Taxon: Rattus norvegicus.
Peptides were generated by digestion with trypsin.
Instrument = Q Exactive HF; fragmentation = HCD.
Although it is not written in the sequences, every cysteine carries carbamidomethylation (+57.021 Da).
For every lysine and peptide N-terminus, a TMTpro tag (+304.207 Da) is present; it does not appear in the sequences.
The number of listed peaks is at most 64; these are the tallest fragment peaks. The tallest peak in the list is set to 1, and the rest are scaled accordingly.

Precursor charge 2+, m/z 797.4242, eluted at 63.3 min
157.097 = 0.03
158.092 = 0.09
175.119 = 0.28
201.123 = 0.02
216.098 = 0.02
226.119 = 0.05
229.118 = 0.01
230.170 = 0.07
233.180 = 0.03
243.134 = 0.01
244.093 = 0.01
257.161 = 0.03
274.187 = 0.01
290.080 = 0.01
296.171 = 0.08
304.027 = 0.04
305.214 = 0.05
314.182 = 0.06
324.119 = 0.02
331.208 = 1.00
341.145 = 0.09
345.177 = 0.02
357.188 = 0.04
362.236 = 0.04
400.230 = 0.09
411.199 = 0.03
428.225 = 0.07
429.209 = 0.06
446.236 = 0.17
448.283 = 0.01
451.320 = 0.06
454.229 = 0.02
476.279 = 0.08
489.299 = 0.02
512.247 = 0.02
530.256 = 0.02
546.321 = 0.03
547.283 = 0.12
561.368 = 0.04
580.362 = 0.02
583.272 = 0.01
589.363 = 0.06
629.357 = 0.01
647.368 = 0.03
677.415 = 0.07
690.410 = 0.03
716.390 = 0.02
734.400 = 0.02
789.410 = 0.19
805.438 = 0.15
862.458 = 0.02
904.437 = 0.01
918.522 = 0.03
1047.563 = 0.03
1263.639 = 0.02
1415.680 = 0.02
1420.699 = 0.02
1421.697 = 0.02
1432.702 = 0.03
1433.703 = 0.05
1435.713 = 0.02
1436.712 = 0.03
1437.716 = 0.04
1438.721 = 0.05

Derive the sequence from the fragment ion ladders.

Precursor m/z 797.4242 at 2+ works out to 1592.834 Da neutral mass.

Reading from the C-terminal end, the y series starts at water plus a proton (19.018):
y1 175.119: +156.101 = R
y2 274.187: +99.068 = V
y3 331.208: +57.021 = G
y4 446.236: +115.028 = a gap consistent with D
y5 547.283: +101.047 = T
y7 789.410: +242.127 = a gap consistent with E + L/I
y8 904.437: +115.027 = D
Gap from the last y ion to MH+: 689.40 = a gap (residues unknown)

b series from the N-terminal end, starting value H+ (1.007):
b1 362.236: +361.229 = G with the terminal +304.21
b2 476.279: +114.043 = N
b3 589.363: +113.084 = L/I
b4 690.410: +101.047 = T
b5 805.438: +115.028 = D
b6 918.522: +113.084 = L/I
b7 1047.563: +129.041 = E
b9 1263.639: +216.076 = a gap consistent with D + T, or E + S
Mass difference, last b ion to MH+ minus H2O: 312.19 = a gap consistent with R + R

What the steps support is GNLTDLET<gap 115.028>GVR; they leave the rest open. L = Leu or Ile.

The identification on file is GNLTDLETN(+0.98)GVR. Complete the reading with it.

Gap 115.028 -> N(+0.98) (115.027)
Whole peptide: calculated 1592.833 Da, measured 1592.834.

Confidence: 99%
What each peak is: 157.097 (int. GV) | 158.092 (y1-17) | 175.119 (y1) | 201.123 (int. DL-28) | 229.118 (int. DL) | 243.134 (int. LE) | 257.161 (y2-17) | 274.187 (y2) | 305.214 (intact tag) | 314.182 (y3-17) | 331.208 (y3) | 362.236 (b1) | 428.225 (y4-18) | 429.209 (y4-17) | 446.236 (y4) | 448.283 (a2) | 476.279 (b2) | 530.256 (y5-17) | 547.283 (y5) | 561.368 (a3) | 589.363 (b3) | 690.410 (b4) | 789.410 (y7) | 805.438 (b5) | 904.437 (y8) | 918.522 (b6) | 1047.563 (b7) | 1263.639 (b9)